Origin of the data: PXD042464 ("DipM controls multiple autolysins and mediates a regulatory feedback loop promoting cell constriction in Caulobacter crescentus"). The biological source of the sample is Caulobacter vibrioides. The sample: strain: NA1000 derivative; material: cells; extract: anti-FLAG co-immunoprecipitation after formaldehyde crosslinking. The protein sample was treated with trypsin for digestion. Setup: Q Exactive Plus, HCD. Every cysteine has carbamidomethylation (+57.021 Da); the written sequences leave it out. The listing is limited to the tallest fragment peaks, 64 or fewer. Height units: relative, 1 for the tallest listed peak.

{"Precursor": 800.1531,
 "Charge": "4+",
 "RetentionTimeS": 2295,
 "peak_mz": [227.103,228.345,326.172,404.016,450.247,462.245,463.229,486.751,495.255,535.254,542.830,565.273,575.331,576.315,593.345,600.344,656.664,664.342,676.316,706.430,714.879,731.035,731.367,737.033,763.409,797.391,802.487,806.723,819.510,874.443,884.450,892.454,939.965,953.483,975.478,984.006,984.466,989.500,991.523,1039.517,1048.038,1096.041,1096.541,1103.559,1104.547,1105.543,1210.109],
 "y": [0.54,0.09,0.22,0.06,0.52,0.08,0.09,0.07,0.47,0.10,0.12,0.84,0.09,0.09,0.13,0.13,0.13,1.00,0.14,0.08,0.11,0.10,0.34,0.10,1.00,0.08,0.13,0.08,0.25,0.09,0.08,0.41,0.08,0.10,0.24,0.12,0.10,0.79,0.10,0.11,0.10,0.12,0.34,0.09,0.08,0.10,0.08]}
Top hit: QLTHLLIYNNGEHPHQAQNPEVVDFAGR (strong)
Calculated monoisotopic mass: 3196.5802 Da; Precursor mass error: +1.0 ppm; Share of listed intensity explained: 82%; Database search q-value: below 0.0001; Protein match: Large ribosomal subunit protein uL13 (rplM, A0A0H3C7X8); Taxon: Caulobacter vibrioides; Residues whose order the peaks leave open: Q1-L5, Y8-H15, Q16-A17, F25-R28
Interpreted peaks:
- y4, 450.247
- y5, 565.273
- y6, 664.342
- y7, 763.409
- y8, 892.454
- y9, 989.500
- y9++, 495.255
- y10, 1103.559
- b5, 593.345
- b6, 706.430
- b7, 819.510
- b15++, 884.450
- b17++, 984.006
- b18++, 1048.038
- b19+++, 737.033
- y8-H2O, 874.443
- y9-NH3++, 486.751
- b3-NH3, 326.172
- b4-H2O, 462.245
- b4-NH3, 463.229
- b5-H2O, 575.331
- b5-NH3, 576.315
- b7-NH3, 802.487
- b16-NH3++, 939.965
- b17-NH3++, 975.478
- b18-NH3++, 1039.517
- b19-H2O++, 1096.041
- b19-NH3++, 1096.541
- int PE, 227.103
- int PHQAQN, 676.316